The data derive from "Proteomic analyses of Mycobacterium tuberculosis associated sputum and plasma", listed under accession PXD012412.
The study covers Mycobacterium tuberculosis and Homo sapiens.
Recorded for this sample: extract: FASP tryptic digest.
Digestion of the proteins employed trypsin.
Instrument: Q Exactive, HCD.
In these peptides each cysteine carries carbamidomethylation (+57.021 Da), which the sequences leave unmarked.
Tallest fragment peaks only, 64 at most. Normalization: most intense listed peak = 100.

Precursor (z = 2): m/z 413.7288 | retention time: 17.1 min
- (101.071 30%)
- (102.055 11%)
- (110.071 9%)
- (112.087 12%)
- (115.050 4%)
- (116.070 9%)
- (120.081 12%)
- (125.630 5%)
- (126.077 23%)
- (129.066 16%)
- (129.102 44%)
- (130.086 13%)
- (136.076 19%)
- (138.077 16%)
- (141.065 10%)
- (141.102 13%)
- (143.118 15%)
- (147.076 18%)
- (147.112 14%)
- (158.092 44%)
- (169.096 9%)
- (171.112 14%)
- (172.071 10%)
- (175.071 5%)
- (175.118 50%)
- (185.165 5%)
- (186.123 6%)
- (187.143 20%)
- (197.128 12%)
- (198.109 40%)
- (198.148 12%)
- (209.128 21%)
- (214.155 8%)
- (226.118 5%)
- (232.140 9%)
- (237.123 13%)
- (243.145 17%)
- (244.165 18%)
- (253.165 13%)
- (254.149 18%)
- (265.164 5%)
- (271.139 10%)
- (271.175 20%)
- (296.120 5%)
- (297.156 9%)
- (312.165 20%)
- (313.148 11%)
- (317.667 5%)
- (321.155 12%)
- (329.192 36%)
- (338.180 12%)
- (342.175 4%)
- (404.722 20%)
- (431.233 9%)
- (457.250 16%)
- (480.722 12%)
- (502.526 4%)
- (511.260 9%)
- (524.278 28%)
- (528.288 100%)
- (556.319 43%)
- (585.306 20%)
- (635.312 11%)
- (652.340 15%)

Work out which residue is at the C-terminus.
R, arginine.

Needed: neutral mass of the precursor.
825.443 Da = 2 × (m/z − 1.00728).

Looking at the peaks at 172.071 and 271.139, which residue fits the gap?
It works out to 99.068, which fits valine (V) (residue mass 99.068).

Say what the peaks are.
Imm-Q (101.071), Imm-R-NH3 (112.087), b2 (115.050), y1-NH3 (158.092), b3 (172.071), y1 (175.118), y2 (232.140), a4 (243.145), b4 (271.139), y3-NH3 (312.165), y3 (329.192), prec-H2O^2 (404.722), y4 (457.250), y5 (556.319), b8-NH3 (635.312), b8 (652.340)

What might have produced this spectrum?
GGGVVQPGR
Reliability: 0.99
Lower-ranked matches: -

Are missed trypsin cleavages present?
Zero missed sites.